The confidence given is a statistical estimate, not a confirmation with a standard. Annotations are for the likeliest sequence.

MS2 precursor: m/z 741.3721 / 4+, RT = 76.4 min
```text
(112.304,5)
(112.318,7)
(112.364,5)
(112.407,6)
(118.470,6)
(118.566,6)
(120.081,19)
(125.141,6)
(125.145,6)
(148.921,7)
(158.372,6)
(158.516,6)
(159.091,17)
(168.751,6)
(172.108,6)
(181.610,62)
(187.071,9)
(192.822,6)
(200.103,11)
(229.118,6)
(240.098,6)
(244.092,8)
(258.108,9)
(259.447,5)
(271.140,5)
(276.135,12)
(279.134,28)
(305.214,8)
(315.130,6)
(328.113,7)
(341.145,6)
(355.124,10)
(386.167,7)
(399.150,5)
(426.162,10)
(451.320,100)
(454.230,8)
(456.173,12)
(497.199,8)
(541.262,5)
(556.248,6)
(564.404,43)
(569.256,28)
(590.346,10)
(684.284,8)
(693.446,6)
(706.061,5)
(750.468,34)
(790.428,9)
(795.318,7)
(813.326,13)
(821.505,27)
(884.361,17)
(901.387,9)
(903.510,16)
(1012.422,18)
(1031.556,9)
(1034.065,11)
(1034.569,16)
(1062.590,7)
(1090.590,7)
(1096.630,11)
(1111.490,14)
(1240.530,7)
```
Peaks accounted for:
y1	451.320
y2	564.404
y4	750.468
b6	569.256
y5	821.505
Imm-F	120.081
b10	1012.422
b9	884.361
b11	1111.490
b8	813.326
b5	456.173
int(FQ)	276.135
y7	1096.630
int(AQ)	200.103
int(EQ)	258.108
int(DA)	187.071
tag ion	305.214
int(QD)	244.092
b7	684.284
int(PDAGI)	454.230
int(DAQA)	386.167
b3	328.113
b8-H2O	795.318
b12	1240.530
int(QDA)	315.130
int(EQ-H2O)	240.098
int(AQ-CO)	172.108
y3	693.446
int(PDAG)	341.145
int(ID)	229.118
b4	399.150
int(AQA)	271.140
a6	541.262
Best hit: DPDAGIDEAQVEQDAQALFQAGELK(+304.21)
Assignment confidence: 0.98
Chemical formula: C121[13C]7H201N31[15N]2O47; Monoisotopic mass: 2961.4528 Da; Precursor mass error: +2.2 ppm; Explained intensity: 60%; Bond coverage: 16 of 24; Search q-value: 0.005; Protein match: Annexin A5 (ANXA5, P08758); Organism: Homo sapiens; Neutral mass: 2961.459 Da; Order taken from the database: D1-D3, Q13-L18, F19-Q20

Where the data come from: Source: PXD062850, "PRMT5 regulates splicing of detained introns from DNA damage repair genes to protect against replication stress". Sampled organism(s): Homo sapiens. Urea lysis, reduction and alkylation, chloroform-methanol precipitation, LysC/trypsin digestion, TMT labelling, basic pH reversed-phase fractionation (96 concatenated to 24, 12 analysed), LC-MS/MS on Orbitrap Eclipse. Recorded for this sample: material: Merkel cell carcinoma cells. For digestion, trypsin was used. Acquisition: HCD on Orbitrap Eclipse.